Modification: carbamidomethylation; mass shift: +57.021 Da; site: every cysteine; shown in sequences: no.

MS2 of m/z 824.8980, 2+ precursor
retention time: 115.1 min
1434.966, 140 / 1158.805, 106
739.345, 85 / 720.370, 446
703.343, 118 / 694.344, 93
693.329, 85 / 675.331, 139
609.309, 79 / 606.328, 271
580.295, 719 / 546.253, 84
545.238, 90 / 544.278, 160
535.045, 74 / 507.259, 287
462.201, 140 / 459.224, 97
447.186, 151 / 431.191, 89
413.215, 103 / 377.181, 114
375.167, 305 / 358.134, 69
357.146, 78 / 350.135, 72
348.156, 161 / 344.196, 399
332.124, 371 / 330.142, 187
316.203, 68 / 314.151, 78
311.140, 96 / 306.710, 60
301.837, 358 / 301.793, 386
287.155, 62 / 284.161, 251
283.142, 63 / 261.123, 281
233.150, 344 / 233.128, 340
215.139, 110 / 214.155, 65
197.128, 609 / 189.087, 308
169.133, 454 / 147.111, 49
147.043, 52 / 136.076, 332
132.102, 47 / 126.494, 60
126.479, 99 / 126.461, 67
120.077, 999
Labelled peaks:
mz,ion
132.10,y1
233.15,y2
580.30,y5
694.34,y6
350.14,b3
447.19,b4
546.25,b5
693.33,b6
215.14,y2-H2O
332.12,b3-H2O
344.20,int(FPV)
348.16,int(PYS)
375.17,int(NPY)
377.18,int(YVN)
462.20,int(NPYS)
507.26,int(PVFY)
606.33,int(PVFYV)
720.37,int(PVFYVN)
136.08,immonium Y
Best match: DSFPVFYVNPYSTL (prob. 0.99)
Modified residues: none
Theoretical neutral mass: 1647.7821 Da
Mass error: -0.4 ppm
Share of listed intensity explained: 41%
Backbone bonds with an ion: 8 of 13
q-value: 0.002
Source protein: Protein SDS23 (SMACR_03525, A0A8S9A3Z6)
Taxon: Sordaria macrospora
Peptide ends: one end was not made by the enzyme

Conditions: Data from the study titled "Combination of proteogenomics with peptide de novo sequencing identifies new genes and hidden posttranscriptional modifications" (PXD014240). Sample source (organism): Sordaria macrospora. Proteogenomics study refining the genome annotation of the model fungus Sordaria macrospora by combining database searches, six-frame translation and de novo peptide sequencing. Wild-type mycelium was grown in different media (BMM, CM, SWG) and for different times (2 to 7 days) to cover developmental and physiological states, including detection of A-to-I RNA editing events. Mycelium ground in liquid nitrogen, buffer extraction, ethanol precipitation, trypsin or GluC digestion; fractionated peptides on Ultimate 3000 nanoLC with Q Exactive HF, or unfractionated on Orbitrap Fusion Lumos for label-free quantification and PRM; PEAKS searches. Experimental condition: strain: R19027 (wild type); genotype: wild type; genome: PRJNA391581; material: mycelium; time: 7 days; medium: BMM liquid medium; method: trypsin digestion, pH 8. Enzymatic digestion was performed using trypsin.